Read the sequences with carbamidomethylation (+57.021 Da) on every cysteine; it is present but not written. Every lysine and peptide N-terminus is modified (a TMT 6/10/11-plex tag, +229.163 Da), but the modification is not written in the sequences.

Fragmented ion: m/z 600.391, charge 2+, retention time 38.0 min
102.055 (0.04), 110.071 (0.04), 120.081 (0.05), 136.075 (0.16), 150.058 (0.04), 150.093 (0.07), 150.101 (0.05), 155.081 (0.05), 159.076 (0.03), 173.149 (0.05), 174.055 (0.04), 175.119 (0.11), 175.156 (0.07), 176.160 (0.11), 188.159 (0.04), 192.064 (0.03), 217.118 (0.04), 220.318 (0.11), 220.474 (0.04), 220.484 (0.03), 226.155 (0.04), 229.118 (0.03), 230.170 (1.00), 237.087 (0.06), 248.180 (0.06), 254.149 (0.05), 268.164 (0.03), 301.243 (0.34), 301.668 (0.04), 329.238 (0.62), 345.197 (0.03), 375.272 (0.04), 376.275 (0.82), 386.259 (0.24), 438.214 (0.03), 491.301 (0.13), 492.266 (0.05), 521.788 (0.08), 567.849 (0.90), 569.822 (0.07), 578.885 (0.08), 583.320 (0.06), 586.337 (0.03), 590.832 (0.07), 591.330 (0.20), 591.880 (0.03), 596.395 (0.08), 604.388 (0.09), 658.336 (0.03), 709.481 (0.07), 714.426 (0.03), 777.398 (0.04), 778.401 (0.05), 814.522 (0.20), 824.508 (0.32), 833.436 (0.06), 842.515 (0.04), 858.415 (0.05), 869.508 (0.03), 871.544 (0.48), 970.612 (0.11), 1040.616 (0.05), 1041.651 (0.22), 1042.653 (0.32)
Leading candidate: VGPLLDK
Conf.: secure
Alternative assignments: none
Modified residues: only the fixed ones
Theoretical neutral mass: 1198.7691 Da
Backbone bonds with an ion: 5 of 6
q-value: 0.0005
Protein: Bifunctional protein GlmU (glmU, A0ABX6NH48)
Position in protein: 193-199
Species: Oceanidesulfovibrio marinus
Neutral mass: 1198.767 Da
Annotation: 376.275 (y1) | 491.301 (y2) | 604.388 (y3) | 814.522 (y5) | 871.544 (y6) | 329.238 (b1) | 386.259 (b2) | 596.395 (b4) | 709.481 (b5) | 824.508 (b6) | 301.243 (a1) | 591.880 (precursor-NH3++) | 268.164 (int. GPL) | 230.170 (cleaved tag)

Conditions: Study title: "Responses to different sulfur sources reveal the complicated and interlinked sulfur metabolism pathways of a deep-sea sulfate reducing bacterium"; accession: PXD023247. The sample was sourced from Oceanidesulfovibrio marinus. The sample: run type: fraction series; strain: CS1; material: cells. Peptides were produced with trypsin as the protease. Data were collected with HCD fragmentation on Q Exactive Plus.